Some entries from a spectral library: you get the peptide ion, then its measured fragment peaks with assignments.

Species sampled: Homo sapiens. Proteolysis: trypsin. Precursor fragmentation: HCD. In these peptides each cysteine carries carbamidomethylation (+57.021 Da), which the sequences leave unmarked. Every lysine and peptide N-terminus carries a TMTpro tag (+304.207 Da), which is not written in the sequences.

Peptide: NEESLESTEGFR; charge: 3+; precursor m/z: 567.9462
110.0714	27	?
135.2244	19	?
175.1189	43	y1
206.7160	25	?
209.2641	24	?
216.1012	23	?
219.4794	24	?
227.7476	92	?
227.7630	44	?
268.2883	22	?
321.4132	26	?
365.1792	31	?
379.2084	39	y3
419.2591	35	b1
421.2454	65	?
451.3209	50	?
548.3011	66	b2
609.2939	23	y5
677.3442	62	b3
696.3301	84	y6
697.2419	24	?
711.8702	24	?
746.3657	79	b4-H2O
764.3765	100	b4
825.3711	62	y7
864.6334	26	?
1176.6407	28	?
Confidence: almost certain